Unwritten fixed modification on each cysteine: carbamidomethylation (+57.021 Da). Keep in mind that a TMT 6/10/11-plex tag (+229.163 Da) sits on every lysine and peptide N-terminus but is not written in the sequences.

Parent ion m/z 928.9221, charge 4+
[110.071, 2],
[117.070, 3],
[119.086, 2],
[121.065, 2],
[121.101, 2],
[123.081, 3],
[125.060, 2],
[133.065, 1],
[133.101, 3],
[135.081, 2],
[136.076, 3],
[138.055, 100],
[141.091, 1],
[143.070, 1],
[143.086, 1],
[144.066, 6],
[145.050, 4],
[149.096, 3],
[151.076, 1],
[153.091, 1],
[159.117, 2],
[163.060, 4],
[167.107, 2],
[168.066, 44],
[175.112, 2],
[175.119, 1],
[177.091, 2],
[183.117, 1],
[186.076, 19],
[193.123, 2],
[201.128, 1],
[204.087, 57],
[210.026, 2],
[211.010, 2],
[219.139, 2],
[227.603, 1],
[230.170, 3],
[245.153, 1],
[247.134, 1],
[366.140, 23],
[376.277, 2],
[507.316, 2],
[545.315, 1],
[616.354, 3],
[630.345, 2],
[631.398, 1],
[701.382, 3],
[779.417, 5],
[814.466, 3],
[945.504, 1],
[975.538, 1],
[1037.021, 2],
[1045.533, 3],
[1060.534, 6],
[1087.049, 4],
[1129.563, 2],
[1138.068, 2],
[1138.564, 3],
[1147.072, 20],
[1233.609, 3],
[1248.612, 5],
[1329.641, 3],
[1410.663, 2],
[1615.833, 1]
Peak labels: 138.055 -> ox HexNAc fragment | 144.066 -> ox HexNAc fragment | 168.066 -> ox HexNAc-2H2O | 175.119 -> y1+ | 186.076 -> ox HexNAc-H2O | 204.087 -> ox HexNAc | 230.170 -> intact tag | 366.140 -> ox HexHexNAc | 630.345 -> b5+ | 701.382 -> b6+ | 814.466 -> b7+ | 945.504 -> b8+ | 1045.533 -> Y0++ | 1060.534 -> b9+ | 1147.072 -> Y1++ | 1248.612 -> Y2++ | 1329.641 -> Y3++ | 1410.663 -> Y4++ | 1615.833 -> b15+
Peptide matches:
  GTAGNALMDGASQLVGENR, glycosylated (about 1623 Da of glycan, composition uncertain) 90%
Measured neutral mass: 3711.659 Da

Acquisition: Taxonomy: Mus musculus. Conditions of this sample: strain: C57BL/6N; material: small intestine; extract: glycopeptide enriched (ZIC-HILIC); sex: 5 male and 5 female mice plus pooled reference in one TMT set. Enzyme: trypsin. The mass spectrometer used was Orbitrap Exploris 240, with HCD as the fragmentation method.